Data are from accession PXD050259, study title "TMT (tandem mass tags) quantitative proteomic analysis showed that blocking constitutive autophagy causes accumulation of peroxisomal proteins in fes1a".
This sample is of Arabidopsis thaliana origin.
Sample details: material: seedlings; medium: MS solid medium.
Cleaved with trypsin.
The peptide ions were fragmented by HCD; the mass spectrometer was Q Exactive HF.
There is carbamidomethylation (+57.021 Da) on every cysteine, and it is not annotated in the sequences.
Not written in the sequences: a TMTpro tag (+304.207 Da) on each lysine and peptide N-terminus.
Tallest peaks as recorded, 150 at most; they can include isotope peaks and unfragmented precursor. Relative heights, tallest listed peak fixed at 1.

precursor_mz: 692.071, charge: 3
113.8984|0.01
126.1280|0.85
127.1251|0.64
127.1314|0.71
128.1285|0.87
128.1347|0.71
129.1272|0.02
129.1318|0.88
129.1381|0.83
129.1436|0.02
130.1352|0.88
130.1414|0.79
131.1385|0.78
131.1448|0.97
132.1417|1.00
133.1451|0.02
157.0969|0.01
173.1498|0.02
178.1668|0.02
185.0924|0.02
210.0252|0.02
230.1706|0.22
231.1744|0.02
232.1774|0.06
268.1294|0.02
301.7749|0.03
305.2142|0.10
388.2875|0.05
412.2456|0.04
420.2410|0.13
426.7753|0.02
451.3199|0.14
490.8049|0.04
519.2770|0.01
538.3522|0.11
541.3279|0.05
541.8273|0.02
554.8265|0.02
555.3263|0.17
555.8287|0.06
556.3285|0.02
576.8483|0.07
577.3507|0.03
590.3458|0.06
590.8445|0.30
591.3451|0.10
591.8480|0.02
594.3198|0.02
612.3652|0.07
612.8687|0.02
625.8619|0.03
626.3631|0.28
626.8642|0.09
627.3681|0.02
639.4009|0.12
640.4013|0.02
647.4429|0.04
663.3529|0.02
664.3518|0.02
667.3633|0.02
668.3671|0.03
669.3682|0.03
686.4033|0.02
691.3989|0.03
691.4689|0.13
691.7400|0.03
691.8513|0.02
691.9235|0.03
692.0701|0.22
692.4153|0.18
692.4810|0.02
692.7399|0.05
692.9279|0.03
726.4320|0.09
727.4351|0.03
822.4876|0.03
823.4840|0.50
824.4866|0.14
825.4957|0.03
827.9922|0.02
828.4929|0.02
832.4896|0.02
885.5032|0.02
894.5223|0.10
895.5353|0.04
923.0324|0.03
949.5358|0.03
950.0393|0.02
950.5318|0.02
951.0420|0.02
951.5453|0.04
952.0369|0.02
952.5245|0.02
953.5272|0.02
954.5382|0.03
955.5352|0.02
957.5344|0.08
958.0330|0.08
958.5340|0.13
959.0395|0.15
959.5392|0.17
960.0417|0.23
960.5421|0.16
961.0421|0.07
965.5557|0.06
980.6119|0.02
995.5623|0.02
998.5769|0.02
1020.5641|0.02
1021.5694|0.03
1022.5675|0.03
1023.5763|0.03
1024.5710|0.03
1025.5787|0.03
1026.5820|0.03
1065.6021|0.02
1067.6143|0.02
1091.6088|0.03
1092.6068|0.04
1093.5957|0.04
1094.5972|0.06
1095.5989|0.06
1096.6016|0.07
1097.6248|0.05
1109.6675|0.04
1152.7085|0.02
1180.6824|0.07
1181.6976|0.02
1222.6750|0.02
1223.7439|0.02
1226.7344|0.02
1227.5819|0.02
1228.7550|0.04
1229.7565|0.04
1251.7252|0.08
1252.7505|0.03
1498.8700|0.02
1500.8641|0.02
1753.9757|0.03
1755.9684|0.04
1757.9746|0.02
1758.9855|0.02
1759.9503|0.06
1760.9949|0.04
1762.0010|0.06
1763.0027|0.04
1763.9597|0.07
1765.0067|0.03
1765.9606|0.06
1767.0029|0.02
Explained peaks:
mz,ion
126.1280,reporter
127.1251,reporter
127.1314,reporter
128.1285,reporter
128.1347,reporter
129.1272,reporter
129.1318,reporter
129.1381,reporter
129.1436,reporter
130.1352,reporter
130.1414,reporter
131.1385,reporter
131.1448,reporter
132.1417,reporter
133.1451,reporter
157.0969,internal-PS-CO
185.0924,internal-PS
305.2142,tag ion
412.2456,y5++
420.2410,b1+
426.7753,b2++
451.3199,y1+
490.8049,b3++
538.3522,y2+
555.3263,b4++
555.8287,b4++ isotope
556.3285,b4++ 2nd isotope
590.8445,b5++
591.3451,b5++ isotope
591.8480,b5++ 2nd isotope
626.3631,b6++
626.8642,b6++ isotope
627.3681,b6++ 2nd isotope
639.4009,y3+
640.4013,y3+ isotope
692.0701,precursor+++
726.4320,y4+
727.4351,y4+ isotope
823.4840,y5+
824.4866,y5+ isotope
825.4957,y5+ 2nd isotope
827.9922,y10++
828.4929,y10++ isotope
894.5223,y6+
965.5557,y7+
1094.5972,y8+
1095.5989,y8+ isotope
1096.6016,y8+ 2nd isotope
1180.6824,b5+
1251.7252,b6+
Possible peptides:
1. DKQEAAPSTSK (99%)
Chemical formula: C71[13C]21H155N17[15N]6O29; Matched intensity: 76%; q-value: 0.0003; Precursor neutral mass: 2073.191 Da; Order not fixed by the main ion series: none